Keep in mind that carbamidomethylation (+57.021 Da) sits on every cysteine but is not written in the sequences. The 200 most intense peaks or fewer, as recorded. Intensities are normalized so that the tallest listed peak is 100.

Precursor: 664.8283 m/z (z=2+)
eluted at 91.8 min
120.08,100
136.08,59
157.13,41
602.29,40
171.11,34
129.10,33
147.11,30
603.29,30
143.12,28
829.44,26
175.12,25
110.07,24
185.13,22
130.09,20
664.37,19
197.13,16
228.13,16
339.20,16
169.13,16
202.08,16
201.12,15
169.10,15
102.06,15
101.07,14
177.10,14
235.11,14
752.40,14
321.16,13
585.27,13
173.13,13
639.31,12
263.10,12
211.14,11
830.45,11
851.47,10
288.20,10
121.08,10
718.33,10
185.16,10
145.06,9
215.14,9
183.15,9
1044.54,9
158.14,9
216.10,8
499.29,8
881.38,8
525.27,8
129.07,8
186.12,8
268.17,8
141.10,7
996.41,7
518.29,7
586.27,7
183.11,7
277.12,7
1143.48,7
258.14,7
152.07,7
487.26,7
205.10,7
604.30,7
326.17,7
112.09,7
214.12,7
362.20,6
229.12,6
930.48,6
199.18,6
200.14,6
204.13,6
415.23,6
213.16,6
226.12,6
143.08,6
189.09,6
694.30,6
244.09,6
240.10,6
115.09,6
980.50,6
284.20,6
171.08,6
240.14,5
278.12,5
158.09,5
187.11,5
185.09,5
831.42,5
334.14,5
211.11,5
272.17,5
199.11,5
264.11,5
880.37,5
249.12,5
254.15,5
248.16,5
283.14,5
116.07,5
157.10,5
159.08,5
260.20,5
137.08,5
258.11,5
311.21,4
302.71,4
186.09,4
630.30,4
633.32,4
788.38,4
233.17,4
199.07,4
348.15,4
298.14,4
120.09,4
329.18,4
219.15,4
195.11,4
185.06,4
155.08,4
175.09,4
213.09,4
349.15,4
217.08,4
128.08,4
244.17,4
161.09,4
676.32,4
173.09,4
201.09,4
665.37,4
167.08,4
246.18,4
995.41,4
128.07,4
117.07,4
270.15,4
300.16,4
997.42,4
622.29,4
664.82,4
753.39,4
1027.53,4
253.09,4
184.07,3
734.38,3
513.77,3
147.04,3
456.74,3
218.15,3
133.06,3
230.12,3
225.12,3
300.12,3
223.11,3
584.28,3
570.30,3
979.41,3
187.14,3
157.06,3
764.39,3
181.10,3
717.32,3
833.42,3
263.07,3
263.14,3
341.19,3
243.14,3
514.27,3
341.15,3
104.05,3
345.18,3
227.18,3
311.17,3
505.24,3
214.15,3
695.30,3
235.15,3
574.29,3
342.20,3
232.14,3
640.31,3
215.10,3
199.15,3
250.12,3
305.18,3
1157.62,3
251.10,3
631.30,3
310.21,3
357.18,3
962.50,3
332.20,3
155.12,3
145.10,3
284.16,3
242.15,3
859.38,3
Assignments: y1+ +K 147.11, y2+ +T 248.16, y3+ +N 362.20, y4+ +Y 525.27, y5+ +N 639.31, y6+ +L 752.40, y7+ +V 851.47, y8+ +E 980.50, b2+ +SG 145.06, b3+ +G 202.08, b4+ +F 349.15, y1-H2O+ 129.10, y1-NH3+ 130.09, y3-NH3+ 345.18, y5-NH3+ 622.29, y6-H2O+ 734.38, y8-H2O+ 962.50, y10-NH3++ 584.28, b3-H2O+ 184.07, a2+ 117.07, a4+ 321.16, int. GFE 334.14, int. EVL 342.20, int. LNYN 505.24, imm(E) 102.06, imm(F) 120.08, imm(Y) 136.08, imm(F) isotope 121.08, imm(Y) isotope 137.08
Best candidate: SGGFEVLNYNTK [99%]
Modified residues: none; Monoisotopic mass: 1327.6408 Da; Share of listed intensity explained: 26%; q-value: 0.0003; Protein's organism: Caenorhabditis elegans; Precursor neutral mass: 1327.642 Da; Residues whose order the peaks leave open: S1-G2

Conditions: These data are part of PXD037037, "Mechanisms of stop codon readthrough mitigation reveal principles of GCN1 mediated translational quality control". Species in the dataset: Caenorhabditis elegans and Homo sapiens. Protease: trypsin. The measurements used Q Exactive HF as the mass spectrometer and HCD for fragmentation.